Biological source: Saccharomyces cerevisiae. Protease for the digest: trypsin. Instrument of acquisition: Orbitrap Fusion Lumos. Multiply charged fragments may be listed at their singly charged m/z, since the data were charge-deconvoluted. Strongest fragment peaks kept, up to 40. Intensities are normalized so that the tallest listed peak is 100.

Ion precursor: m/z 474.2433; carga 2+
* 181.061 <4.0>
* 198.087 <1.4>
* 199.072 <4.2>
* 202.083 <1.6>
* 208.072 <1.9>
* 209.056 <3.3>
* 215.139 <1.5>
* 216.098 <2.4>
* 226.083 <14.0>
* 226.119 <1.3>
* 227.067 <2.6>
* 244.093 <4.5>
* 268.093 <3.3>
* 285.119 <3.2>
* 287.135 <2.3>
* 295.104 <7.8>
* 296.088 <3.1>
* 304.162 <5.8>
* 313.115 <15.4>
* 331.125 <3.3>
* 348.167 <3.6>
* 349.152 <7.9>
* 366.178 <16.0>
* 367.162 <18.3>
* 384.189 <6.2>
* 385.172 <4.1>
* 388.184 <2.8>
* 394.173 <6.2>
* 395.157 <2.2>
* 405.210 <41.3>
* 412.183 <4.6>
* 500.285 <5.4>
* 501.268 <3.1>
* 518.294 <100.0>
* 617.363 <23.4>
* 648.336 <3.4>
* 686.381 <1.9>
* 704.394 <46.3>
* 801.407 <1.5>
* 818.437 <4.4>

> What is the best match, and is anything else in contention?
ENSVLTER
ID confidence: 99%

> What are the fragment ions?
304.162 [y2 +ER]; 405.210 [y3 +T]; 518.294 [y4 +L]; 617.363 [y5 +V]; 704.394 [y6 +S]; 818.437 [y7 +N]; 244.093 [b2 +EN]; 331.125 [b3 +S]; 287.135 [y2-NH3]; 388.184 [y3-NH3]; 500.285 [y4-H2O]; 501.268 [y4-NH3]; 686.381 [y6-H2O]; 801.407 [y7-NH3]; 226.083 [b2-H2O]; 227.067 [b2-NH3]; 313.115 [b3-H2O]; 412.183 [b4-H2O]; 216.098 [a2]; 202.083 [int. NS]; 215.139 [int. LT]

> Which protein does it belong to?
Acetyl-CoA carboxylase (ACC1, Q00955), residues 1672 to 1679.

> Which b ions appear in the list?
b2 and b3.

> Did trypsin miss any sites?
No.

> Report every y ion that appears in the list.
y2, y3, y4, y5, y6 and y7.